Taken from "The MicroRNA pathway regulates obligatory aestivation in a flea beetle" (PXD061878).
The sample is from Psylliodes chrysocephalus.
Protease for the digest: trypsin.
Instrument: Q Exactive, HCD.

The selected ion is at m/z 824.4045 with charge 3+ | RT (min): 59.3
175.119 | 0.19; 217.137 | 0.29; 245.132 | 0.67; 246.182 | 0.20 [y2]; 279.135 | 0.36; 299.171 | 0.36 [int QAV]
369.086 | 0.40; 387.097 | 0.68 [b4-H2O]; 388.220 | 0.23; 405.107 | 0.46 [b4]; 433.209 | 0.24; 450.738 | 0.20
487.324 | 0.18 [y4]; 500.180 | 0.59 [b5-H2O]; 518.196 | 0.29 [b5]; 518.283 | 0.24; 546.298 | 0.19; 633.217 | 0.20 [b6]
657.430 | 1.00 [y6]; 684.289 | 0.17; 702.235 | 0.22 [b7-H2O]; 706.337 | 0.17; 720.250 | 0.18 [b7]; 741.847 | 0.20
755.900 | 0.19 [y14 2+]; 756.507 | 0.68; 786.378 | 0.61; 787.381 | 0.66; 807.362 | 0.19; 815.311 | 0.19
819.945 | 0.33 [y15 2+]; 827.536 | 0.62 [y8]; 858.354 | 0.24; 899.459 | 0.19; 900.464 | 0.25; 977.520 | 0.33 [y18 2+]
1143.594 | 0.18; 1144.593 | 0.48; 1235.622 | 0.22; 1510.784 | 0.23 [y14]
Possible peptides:
1. C[Pyro-carbamidomethyl]SSSLDSIKPDNNDQAVGIQIVK, 0.70